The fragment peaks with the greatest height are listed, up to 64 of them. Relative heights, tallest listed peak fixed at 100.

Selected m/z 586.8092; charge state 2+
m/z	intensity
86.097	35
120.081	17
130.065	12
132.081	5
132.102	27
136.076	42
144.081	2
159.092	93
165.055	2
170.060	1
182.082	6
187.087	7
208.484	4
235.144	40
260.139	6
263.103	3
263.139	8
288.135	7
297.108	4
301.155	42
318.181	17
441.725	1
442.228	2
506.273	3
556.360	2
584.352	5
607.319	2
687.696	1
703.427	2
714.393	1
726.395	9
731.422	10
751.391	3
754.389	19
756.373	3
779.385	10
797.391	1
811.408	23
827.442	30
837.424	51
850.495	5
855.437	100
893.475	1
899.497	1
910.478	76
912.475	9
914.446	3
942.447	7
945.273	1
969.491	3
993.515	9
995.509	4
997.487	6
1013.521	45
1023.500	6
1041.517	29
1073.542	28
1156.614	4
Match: VYSRTFTWL (confidence 99%)
Mods: none
Molecular formula: C57H81N13O14
Precursor error: +1.1 ppm
Intensity explained: 77%
Cleavages seen: 7 of 8
Protein match: Unconventional myosin-Ic (MYO1C, O00159)
Precursor neutral mass: 1171.604 Da
Stretches of unproven order: S3-R4
Ion assignments: 86.097: imm. L/I, 120.081: imm. F, 132.102: y1, 136.076: imm. Y, 159.092: imm. W, 235.144: a2, 260.139: internal-TW-CO, 263.139: b2, 288.135: internal-TW, 318.181: y2, 506.273: b4, 607.319: b5, 726.395: a6, 754.389: b6, 827.442: a7, 837.424: b7-H2O, 855.437: b7, 910.478: y7, 1013.521: a8, 1023.500: b8-H2O, 1041.517: b8, 1073.542: y8

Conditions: Origin (species): Homo sapiens. Experimental condition: material: lung tumor tissue; clinical group: non-small cell lung carcinoma; extract: MHC class I immunoprecipitation (W6/32), eluted peptides. Peptides analyzed as is, no protease digest. MS instrument: orbitrap.